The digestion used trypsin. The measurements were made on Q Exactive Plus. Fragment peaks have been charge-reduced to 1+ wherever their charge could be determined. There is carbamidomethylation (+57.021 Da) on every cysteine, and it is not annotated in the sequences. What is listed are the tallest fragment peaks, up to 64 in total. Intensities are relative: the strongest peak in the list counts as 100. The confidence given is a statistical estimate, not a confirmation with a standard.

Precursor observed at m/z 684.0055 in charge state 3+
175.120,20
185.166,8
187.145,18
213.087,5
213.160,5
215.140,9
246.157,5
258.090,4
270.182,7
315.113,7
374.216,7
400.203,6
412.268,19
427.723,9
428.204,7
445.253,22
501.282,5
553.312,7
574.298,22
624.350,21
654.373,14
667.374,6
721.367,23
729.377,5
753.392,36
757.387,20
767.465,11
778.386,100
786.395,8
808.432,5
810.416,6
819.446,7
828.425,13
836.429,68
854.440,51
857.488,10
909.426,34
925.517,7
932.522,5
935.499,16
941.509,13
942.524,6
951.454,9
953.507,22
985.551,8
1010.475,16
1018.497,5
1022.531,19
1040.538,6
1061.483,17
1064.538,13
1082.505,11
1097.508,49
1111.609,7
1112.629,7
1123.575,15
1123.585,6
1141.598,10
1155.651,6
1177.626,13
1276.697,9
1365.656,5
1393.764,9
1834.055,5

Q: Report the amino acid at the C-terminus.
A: Arginine (R).

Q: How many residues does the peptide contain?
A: 19 amino acid residues.

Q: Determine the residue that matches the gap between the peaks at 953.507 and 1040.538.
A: gap=87.031; residue=serine (S); residue mass=87.032

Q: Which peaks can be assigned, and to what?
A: 175.12 -> y1 +R, 374.22 -> y3 +AQ, 445.25 -> y4 +A, 574.30 -> y5 +E, 721.37 -> y6 +F, 778.39 -> y7 +G, 909.43 -> y8 +M, 1010.48 -> y9 +T, 1097.51 -> y10 +S, 412.27 -> b4, 624.35 -> b6 +PD, 753.39 -> b7 +E, 854.44 -> b8 +T, 427.72 -> b8^2, 953.51 -> b9 +V, 1040.54 -> b10 +S, 1141.60 -> b11 +T, 246.16 -> b5-18^2, 836.43 -> b8-18, 935.50 -> b9-18, 1022.53 -> b10-18, 1123.58 -> b11-18, 925.52 -> a9, 213.09 -> int. PD

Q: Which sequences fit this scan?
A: RIAAPDETVSTMGFEAAQR
Probability correct: 99%

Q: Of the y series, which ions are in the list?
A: y1, y3, y4, y5, y6, y7, y8, y9 and y10.